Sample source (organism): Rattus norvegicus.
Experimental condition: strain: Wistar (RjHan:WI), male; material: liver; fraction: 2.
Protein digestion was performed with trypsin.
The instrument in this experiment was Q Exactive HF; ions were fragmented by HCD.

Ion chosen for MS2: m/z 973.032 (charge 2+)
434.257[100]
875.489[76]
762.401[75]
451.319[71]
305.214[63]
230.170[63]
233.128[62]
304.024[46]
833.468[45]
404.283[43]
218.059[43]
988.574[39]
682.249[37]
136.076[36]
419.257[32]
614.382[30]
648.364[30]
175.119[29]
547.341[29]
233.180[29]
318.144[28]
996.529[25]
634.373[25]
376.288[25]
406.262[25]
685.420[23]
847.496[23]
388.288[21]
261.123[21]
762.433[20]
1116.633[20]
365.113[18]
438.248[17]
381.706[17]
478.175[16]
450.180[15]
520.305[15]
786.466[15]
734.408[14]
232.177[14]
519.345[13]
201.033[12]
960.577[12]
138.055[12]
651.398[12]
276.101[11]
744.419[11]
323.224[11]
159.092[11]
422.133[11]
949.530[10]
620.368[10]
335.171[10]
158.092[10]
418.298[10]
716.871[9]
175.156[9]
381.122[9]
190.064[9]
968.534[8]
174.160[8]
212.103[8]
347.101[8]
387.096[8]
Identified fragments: 451.319 is y1 +K[TMTpro] | 614.382 is y2 +Y | 685.420 is y3 +A | 786.466 is y4 +T | 949.530 is y5 +Y | 434.257 is b1 +[TMTpro]-E | 547.341 is b2 +I | 634.373 is b3 +S | 762.433 is b4 +Q | 833.468 is b5 +A | 996.529 is b6 +Y | 744.419 is b4-H2O | 406.262 is a1 | 519.345 is a2 | 968.534 is a6 | 136.076 is imm. Y | 305.214 is tag ion
ID: [TMTpro]-EISQAYYTAYK[TMTpro] (confidence 99%)
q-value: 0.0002 | Protein match: Annexin A3 (Anxa3, P14669) | Residues whose order the peaks leave open: none